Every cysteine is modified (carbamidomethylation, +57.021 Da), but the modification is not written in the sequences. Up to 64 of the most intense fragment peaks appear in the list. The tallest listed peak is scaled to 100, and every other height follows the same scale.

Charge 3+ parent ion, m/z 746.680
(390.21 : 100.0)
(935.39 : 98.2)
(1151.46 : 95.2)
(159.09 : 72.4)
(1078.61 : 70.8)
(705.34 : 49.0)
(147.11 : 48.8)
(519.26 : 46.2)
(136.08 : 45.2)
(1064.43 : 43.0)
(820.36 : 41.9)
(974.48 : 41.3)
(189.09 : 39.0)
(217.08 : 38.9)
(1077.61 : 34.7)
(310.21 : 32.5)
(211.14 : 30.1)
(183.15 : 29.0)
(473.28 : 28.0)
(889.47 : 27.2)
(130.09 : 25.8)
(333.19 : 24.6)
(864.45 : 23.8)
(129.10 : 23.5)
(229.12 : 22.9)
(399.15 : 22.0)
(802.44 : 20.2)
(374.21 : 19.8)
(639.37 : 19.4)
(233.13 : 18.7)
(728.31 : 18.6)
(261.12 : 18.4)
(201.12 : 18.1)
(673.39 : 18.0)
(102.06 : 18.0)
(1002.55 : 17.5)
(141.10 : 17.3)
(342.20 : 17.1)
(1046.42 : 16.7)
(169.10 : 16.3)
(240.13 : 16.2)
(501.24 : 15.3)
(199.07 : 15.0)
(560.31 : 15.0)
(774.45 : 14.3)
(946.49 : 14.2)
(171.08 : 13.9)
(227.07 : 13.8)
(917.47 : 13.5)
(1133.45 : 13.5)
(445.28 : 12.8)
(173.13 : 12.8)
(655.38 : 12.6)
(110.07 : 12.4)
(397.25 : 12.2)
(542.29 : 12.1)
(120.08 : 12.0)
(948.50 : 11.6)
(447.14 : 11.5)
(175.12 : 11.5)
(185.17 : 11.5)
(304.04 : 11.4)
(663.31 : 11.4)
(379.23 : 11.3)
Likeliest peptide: YPIVSLEDGLSEDDWEGWK (prob. 98%)
PTMs: none | Formula: C102H144N22O35 | Calculated mass: 2237.0164 Da | Share of listed intensity explained: 76% | Cleavages seen: 17 of 18 | Source protein: Enolase (eno, A0AAI8MKV9) | Location: 280-298 | Protein's organism: Helicobacter cinaedi | Observed mass: 2237.018 Da
Marked peaks:
y3: 390.21
y7: 935.39
y9: 1151.46
Imm-W: 159.09
y5: 705.34
y1: 147.11
y4: 519.26
Imm-Y: 136.08
y8: 1064.43
y6: 820.36
b9: 974.48
int. SE-CO: 189.09
int. SE: 217.08
int. PIV: 310.21
int. PI: 211.14
int. PI-CO: 183.15
b4: 473.28
a8: 889.47
y1-NH3: 130.09
y2: 333.19
y1-H2O: 129.10
b7: 802.44
b3: 374.21
int. PIVSLE: 639.37
a2: 233.13
b2: 261.12
int. SL: 201.12
b6: 673.39
Imm-E: 102.06
y8-H2O: 1046.42
y4-H2O: 501.24
int. SE-H2O: 199.07
b5: 560.31
a9: 946.49
b8: 917.47
y9-H2O: 1133.45
a4: 445.28
int. SL-CO: 173.13
b6-H2O: 655.38
int. PIVS: 397.25
b5-H2O: 542.29
int. SEDD: 447.14

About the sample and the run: Origin (species): Helicobacter cinaedi CCUG 18818 = ATCC BAA-847. Conditions of this sample: strain: ATCC BAA-847. Protein digestion was performed with trypsin. Source instrument: Q Exactive HF.